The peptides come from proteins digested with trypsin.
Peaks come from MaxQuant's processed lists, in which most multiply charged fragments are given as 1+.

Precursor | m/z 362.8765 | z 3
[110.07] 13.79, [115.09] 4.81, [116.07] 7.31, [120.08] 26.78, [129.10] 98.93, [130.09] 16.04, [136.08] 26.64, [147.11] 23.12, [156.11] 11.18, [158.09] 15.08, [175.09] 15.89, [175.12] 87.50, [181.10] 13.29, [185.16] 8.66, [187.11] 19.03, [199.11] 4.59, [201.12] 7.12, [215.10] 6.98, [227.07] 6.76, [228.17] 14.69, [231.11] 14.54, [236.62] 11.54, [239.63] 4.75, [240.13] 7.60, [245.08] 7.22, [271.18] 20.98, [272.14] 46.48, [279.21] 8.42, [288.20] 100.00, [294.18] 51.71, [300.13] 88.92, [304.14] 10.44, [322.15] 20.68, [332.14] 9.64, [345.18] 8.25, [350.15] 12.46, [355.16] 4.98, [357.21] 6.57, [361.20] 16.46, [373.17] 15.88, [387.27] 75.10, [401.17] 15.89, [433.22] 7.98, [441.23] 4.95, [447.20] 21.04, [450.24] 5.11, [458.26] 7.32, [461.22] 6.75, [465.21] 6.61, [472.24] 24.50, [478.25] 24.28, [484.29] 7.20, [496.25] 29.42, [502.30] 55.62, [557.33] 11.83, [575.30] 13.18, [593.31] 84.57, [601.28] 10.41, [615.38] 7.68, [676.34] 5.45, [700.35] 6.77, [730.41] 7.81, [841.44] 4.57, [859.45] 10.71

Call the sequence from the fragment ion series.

Precursor neutral mass is 1085.608 Da (m/z 362.8765, charge state 3+).

y-ion ladder, read starting at the C-terminus, from H2O plus a proton (19.018):
y1 175.12: +156.10 = R
y2 288.20: +113.08 = L/I
y3 387.27: +99.07 = V
y4 502.30: +115.03 = D
y5 615.38: +113.08 = L/I
y6 730.41: +115.03 = D
y7 859.45: +129.04 = E
From the last y ion to the whole peptide (MH+): 227.16 = a gap, perhaps K + V

b ions in order from the N-terminus, measured from a proton (1.007):
b2 228.17: +227.16 = a gap, perhaps K + V
b3 357.21: +129.04 = E
b4 472.24: +115.03 = D
b6 700.35: +228.11 = a gap, perhaps D + L/I, or E + V, or M + P
From the last b ion to the whole peptide (MH+, less water): 368.25 = residues not identified by this step

These singly charged ions give only part of the sequence: <227.16>EDLDVLR. Mass does not tell L from I, so L stands for either.

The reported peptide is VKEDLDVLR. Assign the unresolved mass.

227.16: VK, 227.163 by calculation
Calculated mass 1085.608 Da; observed 1085.608 Da.

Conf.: near certain, 99%
Interpreted peaks:
* 175.12 = y1
* 288.20 = y2
* 387.27 = y3
* 502.30 = y4
* 615.38 = y5
* 730.41 = y6
* 859.45 = y7
* 228.17 = b2
* 357.21 = b3
* 472.24 = b4
* 236.62 = b4^2+
* 700.35 = b6
* 158.09 = y1-17
* 271.18 = y2-17
* 484.29 = y4-18
* 841.44 = y7-18
* 355.16 = internal KED-18
* 373.17 = internal KED